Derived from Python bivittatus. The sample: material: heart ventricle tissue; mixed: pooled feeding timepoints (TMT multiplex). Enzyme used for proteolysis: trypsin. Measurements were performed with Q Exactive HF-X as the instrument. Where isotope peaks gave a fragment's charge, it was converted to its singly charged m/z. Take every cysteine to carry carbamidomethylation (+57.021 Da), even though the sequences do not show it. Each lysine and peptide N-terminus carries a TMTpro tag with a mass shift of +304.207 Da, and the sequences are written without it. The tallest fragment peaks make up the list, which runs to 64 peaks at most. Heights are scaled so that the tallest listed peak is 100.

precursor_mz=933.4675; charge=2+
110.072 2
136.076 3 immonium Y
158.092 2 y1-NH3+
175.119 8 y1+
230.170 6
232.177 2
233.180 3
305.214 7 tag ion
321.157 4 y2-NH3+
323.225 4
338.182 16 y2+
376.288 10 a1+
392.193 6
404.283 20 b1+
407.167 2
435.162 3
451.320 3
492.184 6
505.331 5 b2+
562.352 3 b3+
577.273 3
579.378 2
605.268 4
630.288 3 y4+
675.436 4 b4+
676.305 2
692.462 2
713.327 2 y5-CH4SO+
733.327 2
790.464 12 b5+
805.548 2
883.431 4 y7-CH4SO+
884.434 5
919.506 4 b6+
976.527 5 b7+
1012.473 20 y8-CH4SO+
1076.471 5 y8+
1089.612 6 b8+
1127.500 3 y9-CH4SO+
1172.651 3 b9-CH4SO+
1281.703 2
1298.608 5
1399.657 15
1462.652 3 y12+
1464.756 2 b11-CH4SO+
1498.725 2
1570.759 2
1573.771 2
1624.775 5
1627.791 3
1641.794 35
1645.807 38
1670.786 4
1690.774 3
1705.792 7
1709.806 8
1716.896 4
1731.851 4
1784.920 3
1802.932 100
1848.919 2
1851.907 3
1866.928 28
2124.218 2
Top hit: VTGLDEGLM[Oxidation]YEYR (very strong)
Modified residues: oxidation on M9; Calculated mass: 1864.9202 Da; Precursor mass error: +0.2 ppm; Bond coverage: 11 of 12; Source protein: Titin (TTN, A0A9F5I8Y1); Position in protein: 24941-24953; Protein's organism: Python bivittatus; Residues whose order the peaks leave open: Y10-E11